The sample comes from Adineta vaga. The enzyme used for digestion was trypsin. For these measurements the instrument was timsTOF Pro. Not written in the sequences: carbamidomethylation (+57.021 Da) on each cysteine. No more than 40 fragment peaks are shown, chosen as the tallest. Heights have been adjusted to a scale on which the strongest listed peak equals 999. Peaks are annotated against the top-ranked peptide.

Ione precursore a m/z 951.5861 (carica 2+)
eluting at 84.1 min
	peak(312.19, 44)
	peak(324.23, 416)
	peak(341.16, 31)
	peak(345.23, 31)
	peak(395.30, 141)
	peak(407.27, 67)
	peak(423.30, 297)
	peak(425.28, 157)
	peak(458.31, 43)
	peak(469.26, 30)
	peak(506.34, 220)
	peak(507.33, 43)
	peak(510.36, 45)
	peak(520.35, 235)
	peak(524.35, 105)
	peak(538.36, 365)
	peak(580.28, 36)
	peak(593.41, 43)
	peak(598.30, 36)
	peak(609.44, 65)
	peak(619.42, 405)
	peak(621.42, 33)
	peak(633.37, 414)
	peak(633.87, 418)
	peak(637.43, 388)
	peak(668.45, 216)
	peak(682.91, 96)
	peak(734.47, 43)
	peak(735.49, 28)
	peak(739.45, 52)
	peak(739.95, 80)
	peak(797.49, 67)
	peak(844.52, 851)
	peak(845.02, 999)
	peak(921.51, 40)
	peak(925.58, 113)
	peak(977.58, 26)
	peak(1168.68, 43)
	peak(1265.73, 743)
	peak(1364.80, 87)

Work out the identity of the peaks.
{"y3": 345.23, "y4": 458.31, "y6": 668.45, "y7": 797.49, "y8": 925.58, "y10": 1168.68, "y11": 1265.73, "y11^2+": 633.37, "y12": 1364.80, "y12^2+": 682.91, "y13^2+": 739.45, "y15^2+": 844.52, "b3": 312.19, "b4": 425.28, "b5": 538.36, "b6": 637.43, "b7": 734.47, "b9": 977.58, "b4-18": 407.27, "b5-18": 520.35, "b6-18": 619.42, "a6": 609.44, "internal IPL": 324.23, "internal PGW": 341.16, "internal PLLV": 423.30, "internal PGWKE": 598.30, "y11^2+ iso1": 633.87, "y13^2+ iso1": 739.95, "y15^2+ iso1": 845.02}

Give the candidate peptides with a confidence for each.
1. TIPLLVPGWKEPIIIGR (0.99)

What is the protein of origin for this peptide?
Isocitrate dehydrogenase [NADP] (OXD698_LOCUS31375, A0A819QI66, Adineta steineri), residues 133 to 149; it is shared, with other genes numbering 5.